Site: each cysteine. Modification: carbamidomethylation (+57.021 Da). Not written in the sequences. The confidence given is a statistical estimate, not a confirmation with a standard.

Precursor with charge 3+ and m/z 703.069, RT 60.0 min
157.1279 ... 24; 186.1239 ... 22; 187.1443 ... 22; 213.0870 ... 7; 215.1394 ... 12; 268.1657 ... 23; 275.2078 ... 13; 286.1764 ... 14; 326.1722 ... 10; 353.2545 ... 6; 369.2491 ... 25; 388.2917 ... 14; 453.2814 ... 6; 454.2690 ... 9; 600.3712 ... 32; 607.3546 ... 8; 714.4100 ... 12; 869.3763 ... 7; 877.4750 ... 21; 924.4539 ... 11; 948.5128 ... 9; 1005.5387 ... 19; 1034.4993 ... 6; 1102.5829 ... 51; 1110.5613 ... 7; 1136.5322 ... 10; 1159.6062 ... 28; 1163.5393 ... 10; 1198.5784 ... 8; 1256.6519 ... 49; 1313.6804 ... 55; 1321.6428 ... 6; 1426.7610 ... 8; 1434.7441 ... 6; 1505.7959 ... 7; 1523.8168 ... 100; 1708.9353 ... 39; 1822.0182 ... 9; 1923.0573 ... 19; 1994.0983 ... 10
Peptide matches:
- LATIGKPLGPGPGAYNPDLKK 0.99
Modified residues: none; Elemental formula: C97H159N25O27; Theoretical neutral mass: 2106.1837 Da; Intensity explained: 81%; Backbone bonds with an ion: 17 of 20; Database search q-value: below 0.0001; Protein: Uncharacterized protein (g.15500, A0A1B6F098); Observed mass: 2106.185 Da
Explained peaks: 1523.8168 y15 | 1313.6804 y13 | 1102.5829 y10 | 1256.6519 y12 | 1708.9353 y17 | 600.3712 y5 | 1159.6062 y11 | 268.1657 b3-18 | 186.1239 internal GK | 187.1443 internal TI-28 | 877.4750 y7 | 1005.5387 y9 | 1923.0573 y19 | 388.2917 y3 | 286.1764 b3 | 275.2078 y2 | 215.1394 internal TI | 714.4100 y6 | 326.1722 internal PDL | 1994.0983 y20 | 1822.0182 y18 | 948.5128 y8 | 1426.7610 y14 | 607.3546 b14-17(2+) | 213.0870 internal PD | 1505.7959 y15-18

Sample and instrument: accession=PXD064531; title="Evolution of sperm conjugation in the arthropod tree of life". Sample details: organism: Cuerna striata; material: spermatostyles (pooled from several males); extract: SDS-PAGE gel slice, in-gel tryptic digest; fraction: gel slice 3. Protease for the digest: trypsin. Instrument for these spectra: Orbitrap Fusion Lumos.